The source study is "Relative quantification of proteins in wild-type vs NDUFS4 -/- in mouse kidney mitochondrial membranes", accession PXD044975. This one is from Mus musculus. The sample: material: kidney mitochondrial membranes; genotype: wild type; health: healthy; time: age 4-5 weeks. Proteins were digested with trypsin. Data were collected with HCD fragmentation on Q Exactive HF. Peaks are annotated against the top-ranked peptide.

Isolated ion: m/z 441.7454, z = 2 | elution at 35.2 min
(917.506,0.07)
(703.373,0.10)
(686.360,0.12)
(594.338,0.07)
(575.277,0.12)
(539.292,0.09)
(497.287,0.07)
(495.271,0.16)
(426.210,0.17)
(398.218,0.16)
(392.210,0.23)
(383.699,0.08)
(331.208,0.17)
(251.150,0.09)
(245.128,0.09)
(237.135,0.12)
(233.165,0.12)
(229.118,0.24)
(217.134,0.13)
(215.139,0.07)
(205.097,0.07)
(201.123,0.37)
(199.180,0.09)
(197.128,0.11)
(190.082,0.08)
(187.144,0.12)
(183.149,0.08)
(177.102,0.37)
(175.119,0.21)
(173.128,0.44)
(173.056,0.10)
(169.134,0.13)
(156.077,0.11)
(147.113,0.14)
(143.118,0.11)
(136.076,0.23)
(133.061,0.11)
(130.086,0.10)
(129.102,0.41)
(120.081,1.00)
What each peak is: 133.06 y1; 190.08 y2; 426.21 y4; 539.29 y5; 686.36 y6; 392.21 y7++; 197.13 b2; 594.34 b5; 173.06 y2-NH3; 205.10 y4-NH3++; 383.70 y7-NH3++; 169.13 a2; 398.22 int(FIH); 495.27 int(PFIH); 497.29 int(FIHV); 120.08 imm. F
Peptide: VPFIHVGN
Estimated probability: 99%
Elemental formula: C42H63N11O10
Theoretical neutral mass: 881.4759 Da
Explained intensity: 40%
Species: Mus musculus